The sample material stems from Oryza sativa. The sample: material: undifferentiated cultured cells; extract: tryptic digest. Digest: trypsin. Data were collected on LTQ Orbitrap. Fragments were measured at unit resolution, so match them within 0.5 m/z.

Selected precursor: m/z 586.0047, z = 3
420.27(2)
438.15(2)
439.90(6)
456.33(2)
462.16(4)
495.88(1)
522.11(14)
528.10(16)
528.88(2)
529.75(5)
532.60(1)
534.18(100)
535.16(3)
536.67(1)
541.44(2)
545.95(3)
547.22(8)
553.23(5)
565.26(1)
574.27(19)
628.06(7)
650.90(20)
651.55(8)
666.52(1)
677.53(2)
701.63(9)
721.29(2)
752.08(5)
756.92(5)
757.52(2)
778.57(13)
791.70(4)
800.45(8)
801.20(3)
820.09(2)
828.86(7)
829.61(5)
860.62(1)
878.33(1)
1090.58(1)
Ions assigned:
ion	m/z
y12²⁺	650.90
y13²⁺ +T	701.63
y14²⁺ +T	752.08
y15²⁺ +P	800.45
y15³⁺	534.18
y16²⁺ +G	828.86
b6	553.23
b15²⁺	756.92
y15-H2O³⁺	528.10
What it could be:
* VGPTTPLPDLVTIHAPK (almost certain)
Elemental formula: C81H134N20O23
Monoisotopic mass: 1754.9931 Da
Cleavages seen: 7 of 16
Protein: 30S ribosomal protein S3, chloroplastic (LOC_Os03g38000, Q75G91)
Residues: 198-214
Observed mass: 1754.992 Da